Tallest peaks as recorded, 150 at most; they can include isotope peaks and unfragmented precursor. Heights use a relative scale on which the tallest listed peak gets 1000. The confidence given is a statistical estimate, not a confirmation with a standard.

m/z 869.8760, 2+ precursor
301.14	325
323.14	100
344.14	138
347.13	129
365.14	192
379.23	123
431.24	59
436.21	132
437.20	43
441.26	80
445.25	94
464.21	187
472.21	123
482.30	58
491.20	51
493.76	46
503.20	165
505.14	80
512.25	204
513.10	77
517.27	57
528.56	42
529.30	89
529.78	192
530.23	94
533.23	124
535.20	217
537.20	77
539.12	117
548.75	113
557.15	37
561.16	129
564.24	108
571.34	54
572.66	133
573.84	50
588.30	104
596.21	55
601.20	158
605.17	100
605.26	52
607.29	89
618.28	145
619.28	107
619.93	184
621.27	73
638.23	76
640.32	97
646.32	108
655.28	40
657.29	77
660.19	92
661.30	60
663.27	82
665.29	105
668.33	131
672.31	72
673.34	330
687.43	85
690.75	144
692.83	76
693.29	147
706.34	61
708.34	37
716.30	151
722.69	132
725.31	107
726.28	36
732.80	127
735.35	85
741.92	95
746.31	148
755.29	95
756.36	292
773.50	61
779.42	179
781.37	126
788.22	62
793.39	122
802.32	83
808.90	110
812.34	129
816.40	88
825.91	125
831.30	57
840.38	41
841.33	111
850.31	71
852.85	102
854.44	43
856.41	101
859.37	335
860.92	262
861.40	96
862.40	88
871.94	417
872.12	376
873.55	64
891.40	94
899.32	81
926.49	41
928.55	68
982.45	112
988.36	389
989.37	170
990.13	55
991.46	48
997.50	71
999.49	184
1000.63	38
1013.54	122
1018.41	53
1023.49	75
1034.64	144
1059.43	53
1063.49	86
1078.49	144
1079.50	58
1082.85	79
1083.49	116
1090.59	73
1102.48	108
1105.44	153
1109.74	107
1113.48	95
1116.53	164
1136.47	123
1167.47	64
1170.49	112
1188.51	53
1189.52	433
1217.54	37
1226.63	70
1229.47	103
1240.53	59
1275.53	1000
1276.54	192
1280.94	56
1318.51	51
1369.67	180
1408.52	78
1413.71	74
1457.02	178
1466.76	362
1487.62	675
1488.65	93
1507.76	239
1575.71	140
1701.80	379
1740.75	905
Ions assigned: 657.29 y5, 1188.51 y10, 1275.53 y11 +S, 1488.65 y13 +NV, 365.14 b3 +YSN, 464.21 b4 +V, 841.33 y7-H2O, 1170.49 y10-H2O, 347.13 b3-H2O, 533.23 b5-H2O, 436.21 a4, 1276.54 y11 13C
Putative peptide: YSNVSSIEDSFAM(diox)EK
P(correct): 30%
Other candidates: anything else (70%)
Neutral mass: 1737.737 Da

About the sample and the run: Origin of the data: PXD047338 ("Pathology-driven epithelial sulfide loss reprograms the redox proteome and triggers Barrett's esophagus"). Sample: Homo sapiens. Conditions of this sample: material: esophageal biopsy. Enzymatic digestion was performed using trypsin. Spectrometer: timsTOF Pro 2.